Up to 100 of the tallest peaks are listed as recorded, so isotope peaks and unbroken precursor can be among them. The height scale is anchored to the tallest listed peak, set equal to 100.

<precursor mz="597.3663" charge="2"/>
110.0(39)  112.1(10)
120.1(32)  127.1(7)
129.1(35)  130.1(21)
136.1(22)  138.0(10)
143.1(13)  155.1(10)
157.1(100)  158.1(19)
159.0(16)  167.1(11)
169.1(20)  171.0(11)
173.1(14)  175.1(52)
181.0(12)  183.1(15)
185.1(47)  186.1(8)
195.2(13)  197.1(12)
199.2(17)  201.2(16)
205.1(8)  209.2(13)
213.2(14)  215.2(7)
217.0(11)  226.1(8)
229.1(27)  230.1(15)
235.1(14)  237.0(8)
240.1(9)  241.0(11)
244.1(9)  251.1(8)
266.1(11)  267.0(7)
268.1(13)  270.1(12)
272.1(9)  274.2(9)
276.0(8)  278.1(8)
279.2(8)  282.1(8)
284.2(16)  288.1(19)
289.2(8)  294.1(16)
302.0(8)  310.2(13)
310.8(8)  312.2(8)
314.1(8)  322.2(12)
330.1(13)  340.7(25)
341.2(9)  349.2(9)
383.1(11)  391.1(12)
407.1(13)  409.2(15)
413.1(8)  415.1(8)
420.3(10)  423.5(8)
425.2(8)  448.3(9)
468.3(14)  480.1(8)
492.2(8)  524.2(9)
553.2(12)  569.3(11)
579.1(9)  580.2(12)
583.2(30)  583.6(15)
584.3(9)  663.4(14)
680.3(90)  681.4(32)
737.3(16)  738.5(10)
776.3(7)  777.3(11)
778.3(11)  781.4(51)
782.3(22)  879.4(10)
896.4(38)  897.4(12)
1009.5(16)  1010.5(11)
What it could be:
1. AIIDTPPVLVR 99%
Intensity explained: 35%
Backbone bonds with an ion: 7 of 10
Protein match: DNA mismatch repair protein MutS (mutS, Q9S6P8)
Position in protein: 410-420
Species: Escherichia coli
Measured neutral mass: 1192.718 Da
Peak identities:
mz,ion
157.1,a2
167.1,b2-18
175.1,y1
185.1,b2
270.1,a3
274.2,y2
340.7,y6^2
413.1,b4
583.2,y5
680.3,y6
681.4,y6 M+1
781.4,y7
782.3,y7 M+1
896.4,y8
897.4,y8 M+1
1009.5,y9
1010.5,y9 M+1

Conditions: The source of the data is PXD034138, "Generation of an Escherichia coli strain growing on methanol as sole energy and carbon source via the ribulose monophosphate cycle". Origin (species): Escherichia coli. Experimental condition: material: cells. The protease used was trypsin. MS/MS acquired on Orbitrap Fusion Lumos. Expect fragment mass errors of up to 0.5 m/z.